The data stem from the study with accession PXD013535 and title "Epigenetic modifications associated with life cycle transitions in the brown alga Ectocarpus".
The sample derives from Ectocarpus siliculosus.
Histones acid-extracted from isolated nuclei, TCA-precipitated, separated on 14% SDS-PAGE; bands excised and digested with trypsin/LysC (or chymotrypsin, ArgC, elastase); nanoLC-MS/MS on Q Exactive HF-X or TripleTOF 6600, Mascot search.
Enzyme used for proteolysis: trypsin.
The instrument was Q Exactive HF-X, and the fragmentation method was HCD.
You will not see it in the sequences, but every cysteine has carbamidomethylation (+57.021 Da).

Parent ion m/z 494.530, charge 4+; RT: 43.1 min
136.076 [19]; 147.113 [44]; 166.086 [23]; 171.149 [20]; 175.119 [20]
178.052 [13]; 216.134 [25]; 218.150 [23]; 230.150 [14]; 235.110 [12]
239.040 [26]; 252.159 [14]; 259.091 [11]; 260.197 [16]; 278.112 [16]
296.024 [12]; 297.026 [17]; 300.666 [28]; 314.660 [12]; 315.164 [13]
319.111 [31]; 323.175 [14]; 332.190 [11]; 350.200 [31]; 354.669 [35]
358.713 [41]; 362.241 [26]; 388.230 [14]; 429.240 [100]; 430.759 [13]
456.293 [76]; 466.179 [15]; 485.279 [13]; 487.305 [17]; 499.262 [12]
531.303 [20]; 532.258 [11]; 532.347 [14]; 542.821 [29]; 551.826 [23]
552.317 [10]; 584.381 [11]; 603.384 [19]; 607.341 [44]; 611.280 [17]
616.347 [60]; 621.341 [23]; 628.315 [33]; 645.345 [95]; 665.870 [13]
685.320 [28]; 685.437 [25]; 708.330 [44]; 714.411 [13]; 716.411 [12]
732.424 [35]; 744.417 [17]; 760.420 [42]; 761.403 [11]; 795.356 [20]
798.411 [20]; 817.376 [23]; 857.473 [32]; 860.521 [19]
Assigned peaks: y1 at 147.113 | b6-NH3²⁺ at 314.660 | b6²⁺ at 323.175 | y3 at 362.241 | y8²⁺ at 430.759 | y9²⁺ at 487.305 | b5 at 531.303 | y5 at 532.347 | y10-H2O²⁺ at 542.821 | y10²⁺ at 551.826 | y6 at 603.384 | y11-H2O²⁺ at 607.341 | y11²⁺ at 616.347 | y17³⁺ at 621.341 | b6-NH3 at 628.315 | b6 at 645.345 | y7-H2O at 714.411 | y7 at 732.424 | b7 at 744.417 | y8 at 860.521
Assignment: LGRGFNVEELKEAGISKK - 0.99
Calculated mass: 1974.0898 Da | Backbone bonds with an ion: 12 of 17 | Source protein: 60S ribosomal protein L13 (Esi_0084_0036, D7G7K6) | Protein's organism: Ectocarpus siliculosus | Order not shown by the fragments: G2-F5, G14-I15, S16-K17